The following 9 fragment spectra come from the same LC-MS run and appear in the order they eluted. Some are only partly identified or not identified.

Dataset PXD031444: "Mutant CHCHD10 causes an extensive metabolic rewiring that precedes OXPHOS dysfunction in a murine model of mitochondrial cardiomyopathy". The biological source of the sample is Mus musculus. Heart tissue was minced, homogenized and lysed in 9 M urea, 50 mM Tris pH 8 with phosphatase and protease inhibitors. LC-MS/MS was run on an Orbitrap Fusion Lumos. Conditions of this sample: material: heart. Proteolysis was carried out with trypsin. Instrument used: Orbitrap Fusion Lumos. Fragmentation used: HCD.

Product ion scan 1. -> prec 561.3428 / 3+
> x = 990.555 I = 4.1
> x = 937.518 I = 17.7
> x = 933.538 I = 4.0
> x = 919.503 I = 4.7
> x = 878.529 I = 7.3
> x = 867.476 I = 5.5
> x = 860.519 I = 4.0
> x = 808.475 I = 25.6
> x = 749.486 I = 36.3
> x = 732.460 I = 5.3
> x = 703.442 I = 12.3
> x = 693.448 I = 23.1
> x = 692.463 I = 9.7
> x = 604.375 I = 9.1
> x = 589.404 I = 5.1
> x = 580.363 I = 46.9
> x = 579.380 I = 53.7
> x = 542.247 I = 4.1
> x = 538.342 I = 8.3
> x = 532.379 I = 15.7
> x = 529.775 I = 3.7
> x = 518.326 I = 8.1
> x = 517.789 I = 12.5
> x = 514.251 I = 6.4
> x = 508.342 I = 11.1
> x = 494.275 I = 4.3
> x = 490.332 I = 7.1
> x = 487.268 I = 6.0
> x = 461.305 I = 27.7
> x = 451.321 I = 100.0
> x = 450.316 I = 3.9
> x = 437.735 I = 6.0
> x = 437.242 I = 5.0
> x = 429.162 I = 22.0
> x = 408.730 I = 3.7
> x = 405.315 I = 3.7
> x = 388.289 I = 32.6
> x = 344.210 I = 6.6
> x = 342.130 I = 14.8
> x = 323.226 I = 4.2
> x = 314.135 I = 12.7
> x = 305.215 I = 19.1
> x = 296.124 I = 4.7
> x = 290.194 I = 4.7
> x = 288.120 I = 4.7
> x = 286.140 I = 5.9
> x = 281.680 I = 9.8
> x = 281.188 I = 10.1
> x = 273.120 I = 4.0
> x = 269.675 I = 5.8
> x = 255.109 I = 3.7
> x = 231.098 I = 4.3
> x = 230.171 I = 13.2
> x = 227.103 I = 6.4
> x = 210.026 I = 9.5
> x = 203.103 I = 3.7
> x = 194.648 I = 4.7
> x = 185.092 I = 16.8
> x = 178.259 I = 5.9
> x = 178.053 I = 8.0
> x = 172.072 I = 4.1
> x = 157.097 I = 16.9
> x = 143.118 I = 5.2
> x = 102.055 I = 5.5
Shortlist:
1. VK(+304.21)GNTEGLQK(+304.21) (prob. 0.99)
Organism: Mus musculus; Measured neutral mass: 1681.007 Da
Fragment annotation:
* 451.32 = y_1
* 579.38 = y_2
* 290.19 = y_2++
* 692.46 = y_3
* 749.49 = y_4
* 878.53 = y_5
* 532.38 = b_2
* 589.40 = b_3
* 703.44 = b_4
* 933.54 = b_6
* 990.56 = b_7
* 281.68 = y_2-NH3++
* 732.46 = y_4-NH3
* 860.52 = y_5-H2O
* 487.27 = b_7-NH3++
* 255.11 = internal-GNT-H2O
* 273.12 = internal-GNT
* 288.12 = internal-TEG
* 604.38 = internal-K(+304.21)GN
* 102.06 = imm. E
* 305.22 = whole tag

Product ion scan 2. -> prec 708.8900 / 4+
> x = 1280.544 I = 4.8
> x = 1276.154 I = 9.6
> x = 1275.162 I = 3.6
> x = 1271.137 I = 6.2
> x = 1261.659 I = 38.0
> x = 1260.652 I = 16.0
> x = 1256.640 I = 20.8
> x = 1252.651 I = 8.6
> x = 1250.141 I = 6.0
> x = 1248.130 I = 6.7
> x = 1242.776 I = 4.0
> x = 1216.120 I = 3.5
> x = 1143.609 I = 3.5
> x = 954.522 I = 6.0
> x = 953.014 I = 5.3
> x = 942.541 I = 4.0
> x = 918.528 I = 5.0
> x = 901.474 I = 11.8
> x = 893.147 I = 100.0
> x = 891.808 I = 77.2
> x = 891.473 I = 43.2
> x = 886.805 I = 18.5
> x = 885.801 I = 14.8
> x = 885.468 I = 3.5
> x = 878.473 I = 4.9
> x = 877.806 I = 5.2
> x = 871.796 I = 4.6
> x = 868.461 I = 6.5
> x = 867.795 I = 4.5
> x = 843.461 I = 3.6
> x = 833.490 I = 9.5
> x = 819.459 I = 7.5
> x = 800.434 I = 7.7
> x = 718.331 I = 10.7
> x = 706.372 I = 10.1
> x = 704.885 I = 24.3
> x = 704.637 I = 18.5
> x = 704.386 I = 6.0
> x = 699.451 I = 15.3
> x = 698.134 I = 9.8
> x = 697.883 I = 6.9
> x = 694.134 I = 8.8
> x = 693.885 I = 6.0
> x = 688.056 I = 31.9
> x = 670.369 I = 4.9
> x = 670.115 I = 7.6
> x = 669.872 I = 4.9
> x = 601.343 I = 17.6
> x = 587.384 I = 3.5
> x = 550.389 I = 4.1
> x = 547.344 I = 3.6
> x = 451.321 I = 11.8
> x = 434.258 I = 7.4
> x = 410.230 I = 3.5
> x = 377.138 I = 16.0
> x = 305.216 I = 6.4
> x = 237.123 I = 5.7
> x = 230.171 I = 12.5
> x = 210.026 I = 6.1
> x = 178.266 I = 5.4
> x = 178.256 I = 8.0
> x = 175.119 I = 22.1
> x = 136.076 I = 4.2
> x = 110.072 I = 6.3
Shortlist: no confident match
Measured neutral mass: 2831.531 Da

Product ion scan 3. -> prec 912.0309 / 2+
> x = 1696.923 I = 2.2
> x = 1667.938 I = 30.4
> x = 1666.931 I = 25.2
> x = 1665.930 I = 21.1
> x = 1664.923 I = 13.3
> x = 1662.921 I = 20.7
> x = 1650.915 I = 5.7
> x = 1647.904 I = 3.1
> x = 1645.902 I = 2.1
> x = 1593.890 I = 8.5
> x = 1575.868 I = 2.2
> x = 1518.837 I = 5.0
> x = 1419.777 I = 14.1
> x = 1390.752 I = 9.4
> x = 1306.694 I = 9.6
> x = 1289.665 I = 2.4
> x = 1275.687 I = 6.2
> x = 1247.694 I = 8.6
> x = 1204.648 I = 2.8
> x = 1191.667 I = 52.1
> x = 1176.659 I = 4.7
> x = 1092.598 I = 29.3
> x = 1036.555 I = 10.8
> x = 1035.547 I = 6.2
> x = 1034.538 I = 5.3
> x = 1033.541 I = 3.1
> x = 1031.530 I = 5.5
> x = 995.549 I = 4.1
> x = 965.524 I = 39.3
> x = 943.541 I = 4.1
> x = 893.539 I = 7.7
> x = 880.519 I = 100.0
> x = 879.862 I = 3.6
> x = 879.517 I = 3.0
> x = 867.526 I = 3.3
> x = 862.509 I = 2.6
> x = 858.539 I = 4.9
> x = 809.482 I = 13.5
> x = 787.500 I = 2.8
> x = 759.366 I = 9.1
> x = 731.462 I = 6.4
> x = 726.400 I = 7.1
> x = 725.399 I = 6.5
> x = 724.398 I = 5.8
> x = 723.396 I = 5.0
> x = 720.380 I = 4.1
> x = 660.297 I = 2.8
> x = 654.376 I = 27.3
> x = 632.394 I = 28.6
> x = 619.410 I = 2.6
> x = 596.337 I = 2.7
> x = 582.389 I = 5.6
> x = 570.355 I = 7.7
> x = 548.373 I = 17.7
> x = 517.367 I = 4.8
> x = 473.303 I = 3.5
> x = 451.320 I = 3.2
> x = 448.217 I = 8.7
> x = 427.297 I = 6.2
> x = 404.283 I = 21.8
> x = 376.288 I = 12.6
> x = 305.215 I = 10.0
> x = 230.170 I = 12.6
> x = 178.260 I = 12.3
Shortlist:
1. (+304.21)-VIDVPDAPAAPK(+304.21) and a sodium ion in place of a proton (+21.982 Da), position not fixed by the fragments (prob. 0.90)
Organism: Mus musculus; Measured neutral mass: 1822.047 Da
Fragment annotation:
* 451.32 = y_1
* 548.37 = y_2
* 619.41 = y_3
* 787.50 = y_5
* 858.54 = y_6
* 995.55 = y_7
* 1092.60 = y_8
* 1191.67 = y_9
* 596.34 = y_9++
* 1306.69 = y_10
* 1419.78 = y_11
* 404.28 = b_1
* 517.37 = b_2
* 632.39 = b_3
* 731.46 = b_4
* 965.52 = b_6
* 1036.56 = b_7
* 1204.65 = b_9
* 1275.69 = b_10
* 1289.67 = y_10-NH3
* 376.29 = a_1
* 1176.66 = a_9
* 1247.69 = a_10
* 305.22 = whole tag

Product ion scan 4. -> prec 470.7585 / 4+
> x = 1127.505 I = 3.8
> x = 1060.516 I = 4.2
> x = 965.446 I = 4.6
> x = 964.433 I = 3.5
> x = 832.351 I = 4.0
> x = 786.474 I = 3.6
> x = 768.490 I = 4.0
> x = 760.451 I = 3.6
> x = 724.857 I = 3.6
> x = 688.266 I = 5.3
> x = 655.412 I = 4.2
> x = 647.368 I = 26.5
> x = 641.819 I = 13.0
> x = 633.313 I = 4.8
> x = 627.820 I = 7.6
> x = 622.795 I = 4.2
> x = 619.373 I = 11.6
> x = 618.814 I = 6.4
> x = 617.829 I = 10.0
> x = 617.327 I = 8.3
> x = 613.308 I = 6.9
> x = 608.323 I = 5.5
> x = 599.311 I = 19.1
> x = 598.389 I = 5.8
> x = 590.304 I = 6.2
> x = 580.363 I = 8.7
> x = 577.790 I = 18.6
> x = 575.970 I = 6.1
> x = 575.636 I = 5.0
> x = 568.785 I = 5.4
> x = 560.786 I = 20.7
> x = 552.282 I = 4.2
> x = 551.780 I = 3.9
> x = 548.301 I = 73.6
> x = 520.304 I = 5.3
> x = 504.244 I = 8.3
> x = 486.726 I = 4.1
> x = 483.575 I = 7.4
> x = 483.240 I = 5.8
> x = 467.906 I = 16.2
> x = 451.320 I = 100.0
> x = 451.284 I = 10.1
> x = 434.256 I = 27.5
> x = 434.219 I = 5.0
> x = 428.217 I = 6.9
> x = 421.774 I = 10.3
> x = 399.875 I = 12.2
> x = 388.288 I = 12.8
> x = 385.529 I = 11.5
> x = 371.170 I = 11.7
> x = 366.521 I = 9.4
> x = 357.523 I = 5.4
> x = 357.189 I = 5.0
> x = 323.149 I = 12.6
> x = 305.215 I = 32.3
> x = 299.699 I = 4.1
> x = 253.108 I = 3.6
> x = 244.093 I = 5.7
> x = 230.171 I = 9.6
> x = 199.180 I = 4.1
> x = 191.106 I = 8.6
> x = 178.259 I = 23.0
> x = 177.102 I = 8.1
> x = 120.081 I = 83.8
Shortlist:
1. (+304.21)-ENVLIGEGAGFK(+304.21) with a calcium ion in place of two protons (+37.947 Da); the site is not settled (prob. 0.90)
Organism: Mus musculus; Measured neutral mass: 1879.005 Da
Fragment annotation:
* 451.32 = y_1
* 598.39 = y_2
* 299.70 = y_2++
* 655.41 = y_3
* 504.24 = y_7++
* 560.79 = y_8++
* 617.33 = y_9++
* 434.26 = b_1
* 548.30 = b_2
* 647.37 = b_3
* 760.45 = b_4
* 551.78 = y_8-H2O++
* 608.32 = y_9-H2O++
* 520.30 = a_2
* 619.37 = a_3
* 120.08 = imm. F
* 305.22 = whole tag
* 552.28 = y_8-H2O++ isotope
* 617.83 = y_9++ isotope

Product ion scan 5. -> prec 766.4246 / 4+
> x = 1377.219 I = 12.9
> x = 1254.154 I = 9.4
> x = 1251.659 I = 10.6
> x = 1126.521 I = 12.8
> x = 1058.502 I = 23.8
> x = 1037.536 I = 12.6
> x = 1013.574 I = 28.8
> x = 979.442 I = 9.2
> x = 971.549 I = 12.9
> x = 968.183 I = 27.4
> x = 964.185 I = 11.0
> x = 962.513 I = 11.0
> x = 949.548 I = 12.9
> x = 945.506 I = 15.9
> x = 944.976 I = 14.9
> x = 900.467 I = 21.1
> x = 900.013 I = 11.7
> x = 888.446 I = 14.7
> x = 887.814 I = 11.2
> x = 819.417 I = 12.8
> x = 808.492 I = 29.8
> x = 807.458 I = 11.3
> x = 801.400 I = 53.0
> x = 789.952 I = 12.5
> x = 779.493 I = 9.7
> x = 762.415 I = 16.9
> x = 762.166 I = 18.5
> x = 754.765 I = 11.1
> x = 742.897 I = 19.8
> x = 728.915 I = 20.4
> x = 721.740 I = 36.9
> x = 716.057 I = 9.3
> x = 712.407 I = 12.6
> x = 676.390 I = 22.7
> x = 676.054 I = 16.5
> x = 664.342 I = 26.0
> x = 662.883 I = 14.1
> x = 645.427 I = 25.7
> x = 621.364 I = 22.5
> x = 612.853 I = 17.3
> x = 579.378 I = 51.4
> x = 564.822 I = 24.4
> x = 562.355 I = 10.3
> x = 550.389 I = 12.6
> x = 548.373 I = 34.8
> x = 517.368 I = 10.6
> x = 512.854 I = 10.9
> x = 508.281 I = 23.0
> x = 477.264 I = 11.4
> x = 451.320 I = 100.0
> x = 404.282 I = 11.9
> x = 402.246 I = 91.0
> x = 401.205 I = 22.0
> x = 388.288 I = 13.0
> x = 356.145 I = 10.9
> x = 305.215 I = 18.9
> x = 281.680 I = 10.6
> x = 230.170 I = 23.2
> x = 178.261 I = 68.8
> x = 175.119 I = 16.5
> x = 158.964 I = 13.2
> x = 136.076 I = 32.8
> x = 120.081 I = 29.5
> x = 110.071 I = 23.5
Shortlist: unassigned
Measured neutral mass: 3061.669 Da

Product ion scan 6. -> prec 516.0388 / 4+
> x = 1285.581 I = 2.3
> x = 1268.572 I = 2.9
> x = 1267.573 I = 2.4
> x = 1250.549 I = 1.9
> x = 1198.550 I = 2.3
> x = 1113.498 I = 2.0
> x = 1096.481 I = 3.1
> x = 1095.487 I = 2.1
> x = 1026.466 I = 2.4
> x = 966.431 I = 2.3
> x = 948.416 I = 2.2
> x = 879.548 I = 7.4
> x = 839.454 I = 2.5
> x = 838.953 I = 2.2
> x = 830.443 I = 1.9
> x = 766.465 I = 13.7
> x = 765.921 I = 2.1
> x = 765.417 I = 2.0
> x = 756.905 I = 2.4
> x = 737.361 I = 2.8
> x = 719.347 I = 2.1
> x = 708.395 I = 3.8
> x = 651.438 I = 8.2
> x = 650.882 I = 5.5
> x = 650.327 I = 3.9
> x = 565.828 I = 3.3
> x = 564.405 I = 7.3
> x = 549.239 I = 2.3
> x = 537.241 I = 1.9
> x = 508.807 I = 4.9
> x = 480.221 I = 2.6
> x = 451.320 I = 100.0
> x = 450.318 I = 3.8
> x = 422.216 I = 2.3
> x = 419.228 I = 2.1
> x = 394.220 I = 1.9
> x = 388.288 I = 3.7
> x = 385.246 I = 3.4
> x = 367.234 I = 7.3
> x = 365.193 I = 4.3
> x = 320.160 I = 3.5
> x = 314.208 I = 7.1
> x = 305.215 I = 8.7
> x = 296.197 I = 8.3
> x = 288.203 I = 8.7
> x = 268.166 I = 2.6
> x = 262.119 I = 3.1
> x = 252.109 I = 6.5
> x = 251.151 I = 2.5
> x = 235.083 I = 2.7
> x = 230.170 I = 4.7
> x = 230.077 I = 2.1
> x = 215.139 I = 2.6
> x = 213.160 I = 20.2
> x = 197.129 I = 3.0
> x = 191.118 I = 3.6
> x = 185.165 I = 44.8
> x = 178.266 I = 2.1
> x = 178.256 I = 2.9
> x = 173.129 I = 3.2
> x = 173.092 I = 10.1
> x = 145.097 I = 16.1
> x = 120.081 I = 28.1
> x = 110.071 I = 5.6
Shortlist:
1. VITAFNDGLNHLDSLK(+304.21) (prob. 0.99)
Measured neutral mass: 2060.126 Da
Fragment annotation:
* 451.32 = y_1
* 564.41 = y_2
* 651.44 = y_3
* 766.47 = y_4
* 879.55 = y_5
* 508.81 = y_6++
* 565.83 = y_7++
* 650.88 = y_9++
* 708.40 = y_10++
* 765.42 = y_11++
* 838.95 = y_12++
* 213.16 = b_2
* 314.21 = b_3
* 385.25 = b_4
* 756.91 = y_11-NH3++
* 830.44 = y_12-NH3++
* 296.20 = b_3-H2O
* 367.23 = b_4-H2O
* 185.17 = a_2
* 145.10 = internal-TA-CO
* 173.09 = internal-TA
* 197.13 = internal-IT-H2O
* 215.14 = internal-IT
* 230.08 = internal-ND
* 251.15 = internal-HL
* 252.11 = internal-NH
* 262.12 = internal-FN
* 320.16 = internal-TAF
* 365.19 = internal-LNH
* 422.22 = internal-GLNH
* 480.22 = internal-NHLD
* 110.07 = imm. H
* 120.08 = imm. F
* 305.22 = whole tag
* 765.92 = y_11++ isotope
* 839.45 = y_12++ isotope

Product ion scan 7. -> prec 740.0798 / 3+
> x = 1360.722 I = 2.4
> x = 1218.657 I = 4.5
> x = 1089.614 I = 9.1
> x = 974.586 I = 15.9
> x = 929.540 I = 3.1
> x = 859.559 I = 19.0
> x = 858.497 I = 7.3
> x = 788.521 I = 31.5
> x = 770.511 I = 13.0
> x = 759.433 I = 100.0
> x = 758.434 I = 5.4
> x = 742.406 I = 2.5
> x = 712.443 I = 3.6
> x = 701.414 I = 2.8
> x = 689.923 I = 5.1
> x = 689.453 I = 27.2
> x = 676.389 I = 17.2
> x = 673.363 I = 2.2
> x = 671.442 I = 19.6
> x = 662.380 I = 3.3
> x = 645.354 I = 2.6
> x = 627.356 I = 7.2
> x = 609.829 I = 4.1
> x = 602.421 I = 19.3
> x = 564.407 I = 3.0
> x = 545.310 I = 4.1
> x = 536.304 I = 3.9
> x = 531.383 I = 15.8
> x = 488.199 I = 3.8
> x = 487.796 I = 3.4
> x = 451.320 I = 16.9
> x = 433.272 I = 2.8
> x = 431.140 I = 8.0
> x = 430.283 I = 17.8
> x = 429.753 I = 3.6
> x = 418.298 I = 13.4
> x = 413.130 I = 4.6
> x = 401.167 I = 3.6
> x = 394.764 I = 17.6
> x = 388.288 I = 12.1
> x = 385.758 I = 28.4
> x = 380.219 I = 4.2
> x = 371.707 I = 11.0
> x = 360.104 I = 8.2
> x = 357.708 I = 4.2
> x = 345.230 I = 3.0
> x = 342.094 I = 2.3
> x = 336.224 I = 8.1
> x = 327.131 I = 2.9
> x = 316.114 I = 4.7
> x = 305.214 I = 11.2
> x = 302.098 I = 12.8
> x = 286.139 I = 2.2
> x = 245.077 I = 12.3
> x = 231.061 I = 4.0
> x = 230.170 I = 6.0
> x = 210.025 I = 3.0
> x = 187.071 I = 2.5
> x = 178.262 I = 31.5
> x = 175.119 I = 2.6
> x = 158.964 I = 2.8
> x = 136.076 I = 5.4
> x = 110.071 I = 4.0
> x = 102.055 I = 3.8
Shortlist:
1. (+304.21)-LIASVADDEAAVPNN(-17.03)K(+304.21) (prob. 0.35)
2. (+304.21)-LIASVADDEAAVPN(-17.03)NK(+304.21) (prob. 0.35)
These differ only in where the modification sits.
Measured neutral mass: 2217.218 Da
Fragment annotation (first sequence):
* 451.32 = y_1
* 662.38 = y_3
* 759.43 = y_4
* 380.22 = y_4++
* 858.50 = y_5
* 429.75 = y_5++
* 929.54 = y_6
* 418.30 = b_1
* 531.38 = b_2
* 602.42 = b_3
* 689.45 = b_4
* 788.52 = b_5
* 859.56 = b_6
* 974.59 = b_7
* 1089.61 = b_8
* 1218.66 = b_9
* 1360.72 = b_11
* 645.35 = y_3-NH3
* 742.41 = y_4-NH3
* 371.71 = y_4-NH3++
* 671.44 = b_4-H2O
* 770.51 = b_5-H2O
* 187.07 = internal-AD
* 231.06 = internal-DD
* 245.08 = internal-DE
* 286.14 = internal-VAD
* 302.10 = internal-ADD
* 316.11 = internal-DEA
* 342.09 = internal-DDE-H2O
* 360.10 = internal-DDE
* 401.17 = internal-VADD
* 431.14 = internal-ADDE
* 102.06 = imm. E
* 305.21 = whole tag

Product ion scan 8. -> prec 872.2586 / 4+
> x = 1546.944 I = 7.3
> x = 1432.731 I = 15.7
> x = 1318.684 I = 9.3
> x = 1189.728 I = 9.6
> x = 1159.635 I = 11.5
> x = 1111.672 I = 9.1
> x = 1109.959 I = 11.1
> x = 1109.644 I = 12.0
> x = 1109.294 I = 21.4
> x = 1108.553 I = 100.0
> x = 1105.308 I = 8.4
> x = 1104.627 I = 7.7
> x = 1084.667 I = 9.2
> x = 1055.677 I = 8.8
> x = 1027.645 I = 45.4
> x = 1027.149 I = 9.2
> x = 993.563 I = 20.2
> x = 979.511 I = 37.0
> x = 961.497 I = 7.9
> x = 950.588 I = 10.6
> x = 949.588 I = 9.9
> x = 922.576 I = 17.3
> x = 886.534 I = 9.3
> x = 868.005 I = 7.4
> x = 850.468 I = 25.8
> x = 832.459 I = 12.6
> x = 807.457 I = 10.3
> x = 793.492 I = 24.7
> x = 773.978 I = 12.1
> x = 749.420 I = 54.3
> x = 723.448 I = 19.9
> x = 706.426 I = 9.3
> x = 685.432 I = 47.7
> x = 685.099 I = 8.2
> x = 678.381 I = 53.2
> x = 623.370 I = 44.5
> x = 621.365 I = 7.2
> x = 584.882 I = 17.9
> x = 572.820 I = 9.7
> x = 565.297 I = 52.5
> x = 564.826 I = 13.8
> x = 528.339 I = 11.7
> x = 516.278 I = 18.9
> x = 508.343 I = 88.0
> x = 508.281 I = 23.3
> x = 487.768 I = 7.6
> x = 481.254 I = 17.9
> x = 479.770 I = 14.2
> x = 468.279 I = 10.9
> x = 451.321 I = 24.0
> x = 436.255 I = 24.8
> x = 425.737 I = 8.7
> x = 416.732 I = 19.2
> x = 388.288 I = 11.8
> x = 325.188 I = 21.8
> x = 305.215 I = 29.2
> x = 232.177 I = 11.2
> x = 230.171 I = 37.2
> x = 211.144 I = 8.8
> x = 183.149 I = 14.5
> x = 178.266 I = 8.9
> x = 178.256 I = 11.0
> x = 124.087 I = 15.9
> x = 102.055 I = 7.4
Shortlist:
1. (+304.21)-MEIATEEPLNPIK(+304.21)QDIK(+304.21)N(+0.98)GK(+304.21) (prob. 0.99)
Organism: Mus musculus; Measured neutral mass: 3485.005 Da
Fragment annotation:
* 451.32 = y_1
* 508.34 = y_2
* 623.37 = y_3
* 1055.68 = y_4
* 528.34 = y_4++
* 584.88 = y_5++
* 706.43 = y_7++
* 922.58 = y_8++
* 1027.65 = y_10++
* 685.43 = y_10+++
* 1084.67 = y_11++
* 723.45 = y_11+++
* 1189.73 = y_13++
* 793.49 = y_13+++
* 436.26 = b_1
* 565.30 = b_2
* 678.38 = b_3
* 749.42 = b_4
* 850.47 = b_5
* 979.51 = b_6
* 1108.55 = b_7
* 1318.68 = b_9
* 1432.73 = b_10
* 1159.64 = b_15++
* 993.56 = b_18+++
* 832.46 = b_5-H2O
* 961.50 = b_6-H2O
* 868.01 = parent-NH3++++
* 183.15 = internal-PL-CO
* 211.14 = internal-PL
* 325.19 = internal-PLN
* 886.53 = internal-PIK(+304.21)QD
* 102.06 = imm. E
* 305.22 = whole tag

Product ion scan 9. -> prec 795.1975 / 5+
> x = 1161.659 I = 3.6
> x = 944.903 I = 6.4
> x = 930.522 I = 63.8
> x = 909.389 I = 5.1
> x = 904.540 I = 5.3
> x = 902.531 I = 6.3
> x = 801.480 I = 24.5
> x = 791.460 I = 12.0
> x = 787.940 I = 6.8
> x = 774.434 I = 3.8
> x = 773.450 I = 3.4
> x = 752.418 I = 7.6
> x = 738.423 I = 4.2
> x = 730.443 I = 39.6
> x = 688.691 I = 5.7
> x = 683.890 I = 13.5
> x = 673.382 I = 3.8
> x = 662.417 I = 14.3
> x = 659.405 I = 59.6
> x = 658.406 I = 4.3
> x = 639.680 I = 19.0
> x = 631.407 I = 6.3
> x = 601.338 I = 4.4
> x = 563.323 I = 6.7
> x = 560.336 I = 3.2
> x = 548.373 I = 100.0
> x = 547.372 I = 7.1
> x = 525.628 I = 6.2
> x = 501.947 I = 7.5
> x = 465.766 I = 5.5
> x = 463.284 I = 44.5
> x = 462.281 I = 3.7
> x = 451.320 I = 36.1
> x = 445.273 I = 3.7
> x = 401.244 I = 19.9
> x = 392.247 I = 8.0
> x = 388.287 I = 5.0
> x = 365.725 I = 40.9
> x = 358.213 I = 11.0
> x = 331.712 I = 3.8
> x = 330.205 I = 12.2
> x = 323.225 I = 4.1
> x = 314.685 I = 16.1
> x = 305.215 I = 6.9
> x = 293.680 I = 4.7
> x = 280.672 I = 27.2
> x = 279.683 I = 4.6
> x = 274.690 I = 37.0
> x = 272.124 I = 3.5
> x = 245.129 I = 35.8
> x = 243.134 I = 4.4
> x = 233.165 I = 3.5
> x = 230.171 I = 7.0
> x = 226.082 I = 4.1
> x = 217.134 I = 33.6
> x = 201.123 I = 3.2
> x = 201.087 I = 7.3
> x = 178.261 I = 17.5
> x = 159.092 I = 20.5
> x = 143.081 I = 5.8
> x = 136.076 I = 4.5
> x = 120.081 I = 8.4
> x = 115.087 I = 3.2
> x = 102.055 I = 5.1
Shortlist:
1. (+304.21)-SAPVAAEPFLSGTSSNYVEEM(+15.99)YC(+57.02)AWLENPK(+304.21) (prob. 0.80)
2. (+304.21)-SAPVAAEP(+15.99)FLSGTSSNYVEEMYC(+57.02)AWLENPK(+304.21) (prob. 0.05)
These differ only in where the modification sits.
Organism: Mus musculus; Measured neutral mass: 3970.951 Da
Fragment annotation (first sequence):
* 451.32 = y_1
* 548.37 = y_2
* 274.69 = y_2++
* 662.42 = y_3
* 331.71 = y_3++
* 791.46 = y_4
* 904.54 = y_5
* 1161.66 = y_7
* 392.25 = b_1
* 463.28 = b_2
* 560.34 = b_3
* 659.41 = b_4
* 730.44 = b_5
* 801.48 = b_6
* 930.52 = b_7
* 773.45 = y_4-H2O
* 774.43 = y_4-NH3
* 445.27 = b_2-H2O
* 631.41 = a_4
* 902.53 = a_7
* 115.09 = internal-AA-CO
* 143.08 = internal-AA
* 201.09 = internal-AE
* 201.12 = internal-LS
* 217.13 = internal-PF-CO
* 243.13 = internal-LE
* 245.13 = internal-PF
* 272.12 = internal-AAE
* 358.21 = internal-PFL
* 102.06 = imm. E
* 120.08 = imm. F
* 136.08 = imm. Y
* 159.09 = imm. W
* 305.22 = whole tag